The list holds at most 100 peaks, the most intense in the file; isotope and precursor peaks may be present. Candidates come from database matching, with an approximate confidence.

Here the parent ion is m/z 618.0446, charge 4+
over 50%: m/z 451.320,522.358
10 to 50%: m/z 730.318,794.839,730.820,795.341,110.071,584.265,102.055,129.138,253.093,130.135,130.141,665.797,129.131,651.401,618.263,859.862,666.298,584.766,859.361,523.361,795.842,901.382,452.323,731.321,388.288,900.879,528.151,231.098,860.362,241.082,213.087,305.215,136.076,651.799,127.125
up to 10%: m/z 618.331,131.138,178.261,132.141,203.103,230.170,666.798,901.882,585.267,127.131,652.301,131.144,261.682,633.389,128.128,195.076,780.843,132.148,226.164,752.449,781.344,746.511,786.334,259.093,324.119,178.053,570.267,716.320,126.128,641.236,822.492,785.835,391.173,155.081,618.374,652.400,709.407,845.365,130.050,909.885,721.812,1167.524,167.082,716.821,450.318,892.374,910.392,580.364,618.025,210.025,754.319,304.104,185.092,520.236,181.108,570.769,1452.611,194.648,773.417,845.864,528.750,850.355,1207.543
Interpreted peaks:
ion	m/z
y1	451.320
y1++	226.164
y2	522.358
y2++	261.682
y3	651.401
y4	752.449
b2	253.093
b4	528.151
b5	641.236
b6	754.319
b8++	520.236
b9	1167.524
b9++	584.265
b10++	665.797
b11++	730.318
b12++	794.839
b13++	859.361
b14++	909.885
y3-H2O	633.389
b12-H2O++	785.835
b12-NH3++	786.334
b13-H2O++	850.355
b14-H2O++	900.879
int(ET-CO)	203.103
int(ET-H2O)	213.087
int(ET)	231.098
int(EE-H2O)	241.082
int(EE)	259.093
immonium E	102.055
immonium H	110.071
immonium Y	136.076
tag ion	305.215
reporter	126.128
reporter	127.125
reporter	127.131
reporter	128.128
reporter	129.131
reporter	129.138
reporter	130.135
reporter	130.141
reporter	131.138
reporter	131.144
reporter	132.141
reporter	132.148
y1 M+1	452.323
y2 M+1	523.361
b9++ M+1	584.766
b9++ M+2	585.267
y3 M+1	652.400
b10++ M+1	666.298
b10++ M+2	666.798
b11++ M+1	730.820
b11++ M+2	731.321
b12++ M+1	795.341
b12++ M+2	795.842
b13++ M+1	859.862
b13++ M+2	860.362
b14-H2O++ M+1	901.382
b14-H2O++ M+2	901.882
b14++ M+1	910.392
Hits:
* HDC(cam)DLLREQYEEETEAK(tmtpro) 0.99
Precursor error: +1.7 ppm | Share of listed intensity explained: 82% | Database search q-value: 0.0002 | Protein match: Myosin-7 (Myh7, Q91Z83) | Position in protein: 1338-1354 | Taxon: Mus musculus | Measured neutral mass: 2468.149 Da

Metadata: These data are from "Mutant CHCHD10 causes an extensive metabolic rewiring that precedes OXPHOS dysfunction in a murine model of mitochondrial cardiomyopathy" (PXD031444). Sample organism: Mus musculus. The sample: material: heart. Proteins were cut into peptides with trypsin. Fragment spectra were generated by HCD and measured on Orbitrap Fusion Lumos.